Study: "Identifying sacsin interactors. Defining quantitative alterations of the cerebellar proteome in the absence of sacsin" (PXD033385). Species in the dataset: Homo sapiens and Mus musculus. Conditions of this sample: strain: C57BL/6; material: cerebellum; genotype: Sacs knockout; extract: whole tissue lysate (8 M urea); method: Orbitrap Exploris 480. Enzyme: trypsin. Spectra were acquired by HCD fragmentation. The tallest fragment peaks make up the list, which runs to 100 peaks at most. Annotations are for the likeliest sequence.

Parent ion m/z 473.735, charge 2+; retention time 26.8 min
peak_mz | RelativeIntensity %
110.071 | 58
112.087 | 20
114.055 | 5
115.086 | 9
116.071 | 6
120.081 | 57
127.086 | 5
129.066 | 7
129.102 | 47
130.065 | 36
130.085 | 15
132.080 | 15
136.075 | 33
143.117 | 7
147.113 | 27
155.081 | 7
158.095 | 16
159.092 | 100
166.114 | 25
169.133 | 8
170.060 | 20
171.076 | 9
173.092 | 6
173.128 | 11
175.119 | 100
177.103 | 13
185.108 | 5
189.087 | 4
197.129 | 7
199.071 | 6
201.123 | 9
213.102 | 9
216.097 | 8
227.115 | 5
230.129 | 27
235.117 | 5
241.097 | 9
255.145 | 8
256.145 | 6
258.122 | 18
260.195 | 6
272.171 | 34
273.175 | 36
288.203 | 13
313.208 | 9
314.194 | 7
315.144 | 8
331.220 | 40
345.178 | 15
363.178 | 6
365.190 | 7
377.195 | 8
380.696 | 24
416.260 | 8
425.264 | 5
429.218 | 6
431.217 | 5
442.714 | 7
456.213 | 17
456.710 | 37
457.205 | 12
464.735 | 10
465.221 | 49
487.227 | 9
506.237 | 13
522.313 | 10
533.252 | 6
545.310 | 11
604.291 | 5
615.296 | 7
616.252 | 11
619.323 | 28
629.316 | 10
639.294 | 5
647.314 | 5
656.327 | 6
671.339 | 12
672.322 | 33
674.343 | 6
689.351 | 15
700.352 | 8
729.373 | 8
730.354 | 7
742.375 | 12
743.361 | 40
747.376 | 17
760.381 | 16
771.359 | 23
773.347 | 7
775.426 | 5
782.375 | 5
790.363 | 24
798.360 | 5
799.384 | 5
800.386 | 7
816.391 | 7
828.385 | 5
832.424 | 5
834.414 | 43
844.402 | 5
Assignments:
| m/z | ion |
|---|---|
| 175.119 | y1 +R |
| 331.220 | y2 +R |
| 689.351 | y5 +GWD |
| 345.178 | y5^2+ |
| 760.381 | y6 +A |
| 380.696 | y6^2+ |
| 258.122 | b2 +WA |
| 315.144 | b3 +G |
| 616.252 | b5 +WD |
| 158.095 | y1-NH3 |
| 313.208 | y2-H2O |
| 314.194 | y2-NH3 |
| 429.218 | y3-NH3 |
| 615.296 | y4-NH3 |
| 671.339 | y5-H2O |
| 672.322 | y5-NH3 |
| 742.375 | y6-H2O |
| 743.361 | y6-NH3 |
| 230.129 | a2 |
| 464.735 | precursor-H2O^2+ |
| 465.221 | precursor-NH3^2+ |
| 112.087 | immonium R-NH3 |
| 159.092 | immonium W |
Sequence: WAGWDRR
Certainty: fairly confident
Formula: C43H59N15O10 | Calculated mass: 945.4569 Da | Backbone bonds with an ion: 5 of 6 | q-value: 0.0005 | Cleavage: one end was not made by the enzyme | Order not fixed by the main ion series: W4-D5